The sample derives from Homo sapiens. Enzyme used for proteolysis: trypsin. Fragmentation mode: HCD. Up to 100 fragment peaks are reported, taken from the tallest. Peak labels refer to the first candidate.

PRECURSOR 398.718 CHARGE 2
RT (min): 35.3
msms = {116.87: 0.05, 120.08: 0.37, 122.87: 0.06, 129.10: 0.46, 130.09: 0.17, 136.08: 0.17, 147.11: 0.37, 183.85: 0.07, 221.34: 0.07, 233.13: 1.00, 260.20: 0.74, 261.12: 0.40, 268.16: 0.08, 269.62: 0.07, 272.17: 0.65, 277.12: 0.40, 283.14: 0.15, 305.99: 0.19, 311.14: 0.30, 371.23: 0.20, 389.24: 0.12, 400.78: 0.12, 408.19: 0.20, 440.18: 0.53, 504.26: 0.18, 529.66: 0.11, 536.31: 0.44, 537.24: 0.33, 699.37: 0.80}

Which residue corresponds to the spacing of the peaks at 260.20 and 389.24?
It works out to 129.04, which fits glutamate (E) (residue mass 129.04).

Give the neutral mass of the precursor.
Neutral mass = 2 × (m/z − 1.00728) = 795.421 Da.

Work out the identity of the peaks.
a2 233.13, y5 699.37, y2 260.20, YFE internal 440.18, y1-H2O 129.10, y4 536.31, FE internal 277.12, b2 261.12, y1 147.11, F immonium 120.08, b4 537.24, YF internal 311.14, y3-H2O 371.23, b3 408.19, y1-NH3 130.09, Y immonium 136.08, YF-CO internal 283.14, y3 389.24

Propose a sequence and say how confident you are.
PYFELK
Conf.: near certain

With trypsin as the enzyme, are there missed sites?
No missed cleavages.

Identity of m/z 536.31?
Ion y4 is the peak at m/z 536.31: the last 4 residues (FELK), charge 1+.

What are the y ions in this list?
y1, y2, y3, y4 and y5.